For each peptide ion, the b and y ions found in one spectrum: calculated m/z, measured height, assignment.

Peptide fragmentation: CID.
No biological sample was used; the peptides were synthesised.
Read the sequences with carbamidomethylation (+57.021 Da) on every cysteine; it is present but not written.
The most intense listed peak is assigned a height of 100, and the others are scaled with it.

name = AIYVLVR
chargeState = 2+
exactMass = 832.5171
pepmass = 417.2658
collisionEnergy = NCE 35
| mz | int | ion |
| ---: | ---: | ---: |
| 175.119 | 2 | y1 |
| 185.128 | 25 | b2 |
| 274.187 | 9 | y2 |
| 325.205 | 15 | y5^2 |
| 348.192 | 12 | b3 |
| 387.271 | 12 | y3 |
| 447.260 | 8 | b4 |
| 486.340 | 16 | y4 |
| 560.344 | 8 | b5 |
| 649.403 | 100 | y5 |
| 659.413 | 4 | b6 |
//

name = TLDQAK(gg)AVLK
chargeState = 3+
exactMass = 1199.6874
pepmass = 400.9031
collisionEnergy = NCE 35
| mz | int | ion |
| ---: | ---: | ---: |
| 147.113 | 4 | y1 |
| 215.139 | 12 | b2 |
| 215.655 | 2 | y4^2 |
| 260.197 | 6 | y2 |
| 330.166 | 4 | b3 |
| 336.724 | 6 | y5^2 |
| 359.265 | 4 | y3 |
| 372.242 | 8 | y6^2 |
| 386.203 | 4 | b6^2 |
| 430.302 | 12 | y4 |
| 436.272 | 7 | y7^2 |
| 458.225 | 5 | b4 |
| 471.256 | 3 | b8^2 |
| 493.785 | 100 | y8^2 |
| 527.798 | 2 | b9^2 |
| 529.262 | 3 | b5 |
| 550.327 | 9 | y9^2 |
| 672.440 | 2 | y5 |
| 743.477 | 3 | y6 |
//

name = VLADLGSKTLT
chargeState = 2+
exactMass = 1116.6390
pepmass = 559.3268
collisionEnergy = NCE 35
| mz | int | ion |
| ---: | ---: | ---: |
| 213.160 | 27 | b2 |
| 233.150 | 15 | y2 |
| 284.197 | 12 | b3 |
| 399.224 | 23 | b4 |
| 443.256 | 27 | b9^2 |
| 453.251 | 4 | y9^2 |
| 462.292 | 15 | y4 |
| 499.798 | 81 | b10^2 |
| 512.308 | 73 | b5 |
| 549.324 | 19 | y5 |
| 569.329 | 8 | b6 |
| 606.346 | 100 | y6 |
| 656.361 | 12 | b7 |
| 719.430 | 23 | y7 |
| 784.456 | 19 | b8 |
| 834.457 | 19 | y8 |
| 885.504 | 81 | b9 |
| 905.494 | 58 | y9 |
| 998.588 | 100 | b10 |
//

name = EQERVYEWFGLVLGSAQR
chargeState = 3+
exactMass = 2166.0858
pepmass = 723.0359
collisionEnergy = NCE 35
| mz | int | ion |
| ---: | ---: | ---: |
| 303.178 | 5 | y2 |
| 316.180 | 1 | y6^2 |
| 374.215 | 7 | y3 |
| 461.247 | 29 | y4 |
| 518.268 | 82 | y5 |
| 524.301 | 3 | y10^2 |
| 543.252 | 2 | b4 |
| 560.757 | 3 | b8^2 |
| 617.341 | 3 | y11^2 |
| 631.352 | 26 | y6 |
| 634.291 | 10 | b9^2 |
| 642.321 | 3 | b5 |
| 662.801 | 6 | b10^2 |
| 681.862 | 3 | y12^2 |
| 730.421 | 8 | y7 |
| 768.878 | 41 | b12^2 |
| 805.384 | 3 | b6 |
| 812.928 | 6 | y14^2 |
| 825.420 | 100 | b13^2 |
| 843.505 | 3 | y8 |
| 853.930 | 44 | b14^2 |
| 890.978 | 1 | y15^2 |
| 897.446 | 20 | b15^2 |
| 900.526 | 5 | y9 |
| 932.965 | 9 | b16^2 |
| 934.427 | 5 | b7 |
| 996.994 | 6 | b17^2 |
| 1019.529 | 2 | y17^2 |
| 1120.506 | 2 | b8 |
//

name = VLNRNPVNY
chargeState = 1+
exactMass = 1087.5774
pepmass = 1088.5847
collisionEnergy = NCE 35
| mz | int | ion |
| ---: | ---: | ---: |
| 327.203 | 3 | b3 |
| 395.193 | 2 | y3 |
| 483.304 | 47 | b4 |
| 492.245 | 22 | y4 |
| 597.347 | 74 | b5 |
| 606.288 | 7 | y5 |
| 694.399 | 4 | b6 |
| 762.389 | 14 | y6 |
| 793.468 | 14 | b7 |
| 876.432 | 11 | y7 |
| 907.511 | 100 | b8 |
| 989.516 | 1 | y8 |
//

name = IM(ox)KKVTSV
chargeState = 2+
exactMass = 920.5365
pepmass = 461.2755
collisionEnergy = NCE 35
| mz | int | ion |
| ---: | ---: | ---: |
| 205.118 | 19 | y2 |
| 259.162 | 1 | b4^2 |
| 261.127 | 24 | b2 |
| 267.168 | 2 | y5^2 |
| 306.166 | 7 | y3 |
| 308.696 | 2 | b5^2 |
| 331.216 | 6 | y6^2 |
| 359.220 | 15 | b6^2 |
| 389.222 | 10 | b3 |
| 402.736 | 58 | b7^2 |
| 405.234 | 97 | y4 |
| 517.317 | 8 | b4 |
| 533.329 | 25 | y5 |
| 616.385 | 16 | b5 |
| 661.424 | 100 | y6 |
| 717.433 | 21 | b6 |
| 804.465 | 6 | b7 |
| 808.460 | 7 | y7 |
//

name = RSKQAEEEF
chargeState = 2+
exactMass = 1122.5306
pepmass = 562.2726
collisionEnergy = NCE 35
| mz | int | ion |
| ---: | ---: | ---: |
| 166.086 | 10 | y1 |
| 244.140 | 8 | b2 |
| 250.651 | 2 | b4^2 |
| 286.169 | 2 | b5^2 |
| 295.129 | 5 | y2 |
| 350.690 | 7 | b6^2 |
| 372.235 | 14 | b3 |
| 415.212 | 20 | b7^2 |
| 424.171 | 9 | y3 |
| 440.706 | 4 | y7^2 |
| 479.733 | 100 | b8^2 |
| 484.222 | 5 | y8^2 |
| 500.294 | 23 | b4 |
| 553.214 | 72 | y4 |
| 571.331 | 15 | b5 |
| 624.251 | 6 | y5 |
| 700.374 | 45 | b6 |
| 752.310 | 2 | y6 |
| 829.416 | 52 | b7 |
| 880.405 | 2 | y7 |
| 958.459 | 9 | b8 |
//

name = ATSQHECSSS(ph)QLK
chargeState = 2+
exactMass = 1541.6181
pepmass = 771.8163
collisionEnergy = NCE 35
| mz | int | ion |
| ---: | ---: | ---: |
| 260.197 | 25 | y2 |
| 388.183 | 22 | b4 |
| 451.177 | 3 | b8^2 |
| 494.693 | 1 | b9^2 |
| 509.699 | 34 | y8^2 |
| 525.242 | 59 | b5 |
| 555.254 | 18 | y4 |
| 578.229 | 13 | y9^2 |
| 642.286 | 51 | y5 |
| 654.284 | 100 | b6 |
| 685.774 | 89 | y11^2 |
| 698.764 | 38 | b12^2 |
| 729.318 | 24 | y6 |
| 736.298 | 36 | y12^2 |
| 814.315 | 30 | b7 |
| 889.349 | 12 | y7 |
| 901.347 | 38 | b8 |
| 988.379 | 35 | b9 |
| 1018.391 | 15 | y8 |
| 1155.450 | 41 | y9 |
| 1283.436 | 9 | b11 |
| 1370.541 | 5 | y11 |
| 1396.520 | 37 | b12 |
//